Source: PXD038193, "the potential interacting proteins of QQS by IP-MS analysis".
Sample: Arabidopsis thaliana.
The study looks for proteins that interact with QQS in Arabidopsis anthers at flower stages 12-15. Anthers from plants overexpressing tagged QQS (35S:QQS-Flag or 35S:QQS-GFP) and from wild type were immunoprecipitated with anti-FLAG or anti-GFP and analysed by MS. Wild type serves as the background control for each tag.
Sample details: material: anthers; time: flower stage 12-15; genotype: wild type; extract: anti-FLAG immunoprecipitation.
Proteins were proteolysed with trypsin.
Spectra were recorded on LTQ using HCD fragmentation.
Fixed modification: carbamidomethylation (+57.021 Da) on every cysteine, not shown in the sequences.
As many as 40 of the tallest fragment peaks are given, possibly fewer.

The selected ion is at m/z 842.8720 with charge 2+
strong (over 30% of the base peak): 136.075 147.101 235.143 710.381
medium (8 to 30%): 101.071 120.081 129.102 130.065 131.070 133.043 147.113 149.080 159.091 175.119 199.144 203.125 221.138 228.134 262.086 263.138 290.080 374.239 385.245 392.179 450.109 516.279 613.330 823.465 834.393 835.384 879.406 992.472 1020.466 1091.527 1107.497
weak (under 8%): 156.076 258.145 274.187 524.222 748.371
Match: YVEWSANMLDEEAK
Chance of being right: 0.90
Modified residues: none; Molecular formula: C74H109N17O26S; Error: -9.2 ppm; Intensity explained: 31%; Bond coverage: 6 of 13; Measured neutral mass: 1683.729 Da
Fragment ions:
y1	147.113
y7	835.384
y9	1020.466
y10	1107.497
b2	263.138
b3	392.179
y1-18	129.102
a2	235.143
imm. Y	136.075
imm. W	159.091